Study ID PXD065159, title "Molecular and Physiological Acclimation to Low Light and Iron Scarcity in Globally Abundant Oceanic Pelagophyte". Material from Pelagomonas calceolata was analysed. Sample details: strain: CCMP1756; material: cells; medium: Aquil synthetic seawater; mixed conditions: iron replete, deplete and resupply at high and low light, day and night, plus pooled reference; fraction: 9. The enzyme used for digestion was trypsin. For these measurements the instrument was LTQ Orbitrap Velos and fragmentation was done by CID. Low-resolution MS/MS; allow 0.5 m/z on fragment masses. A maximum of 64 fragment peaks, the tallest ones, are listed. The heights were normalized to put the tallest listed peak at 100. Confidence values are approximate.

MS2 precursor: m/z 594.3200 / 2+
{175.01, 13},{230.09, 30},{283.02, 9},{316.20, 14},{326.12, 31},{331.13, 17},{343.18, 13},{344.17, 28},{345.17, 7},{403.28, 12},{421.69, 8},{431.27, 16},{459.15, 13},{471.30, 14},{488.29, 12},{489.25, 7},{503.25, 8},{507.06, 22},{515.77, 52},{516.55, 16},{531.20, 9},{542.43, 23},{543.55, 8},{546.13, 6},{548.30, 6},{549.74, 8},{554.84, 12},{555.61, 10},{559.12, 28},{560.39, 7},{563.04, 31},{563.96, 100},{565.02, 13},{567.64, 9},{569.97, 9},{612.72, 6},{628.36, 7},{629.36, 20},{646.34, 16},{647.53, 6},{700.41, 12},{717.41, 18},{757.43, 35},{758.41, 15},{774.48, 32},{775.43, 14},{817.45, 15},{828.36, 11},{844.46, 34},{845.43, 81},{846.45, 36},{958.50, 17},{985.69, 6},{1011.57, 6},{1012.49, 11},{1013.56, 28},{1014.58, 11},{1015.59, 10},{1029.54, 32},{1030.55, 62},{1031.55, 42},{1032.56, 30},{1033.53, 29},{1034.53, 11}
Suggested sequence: [+229.1629]-NSGASAGAPAR
Match probability: 99%
Mods: a TMT 6/10/11-plex tag on the N-terminus
Chemical formula: C45[13C]4H83N16[15N]O17
Precursor error: -0.2 ppm
Bond coverage: 9 of 10
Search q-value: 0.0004
Protein: Cyclodeaminase/cyclohydrolase domain-containing protein (PECAL_3P22880, A0A8J2SKY1)
Residues: 204-214
Taxon: Pelagomonas calceolata
Order taken from the database: P9-A10
Identified fragments: 175.01: y1; 343.18: y3; 629.36: y7; 700.41: y8; 757.43: y9; 844.46: y10; 344.17: b1; 431.27: b2; 488.29: b3; 646.34: b5; 717.41: b6; 774.48: b7; 845.43: b8; 1013.56: b10; 628.36: b5-18; 828.36: b8-17; 316.20: a1; 403.28: a2; 817.45: a8; 985.69: a10; 471.30: y5 or b3-17; 542.43: y6 or b4-17; 647.53: b5+i; 758.41: y9+i; 775.43: b7+i; 846.45: b8+i; 1014.58: b10+i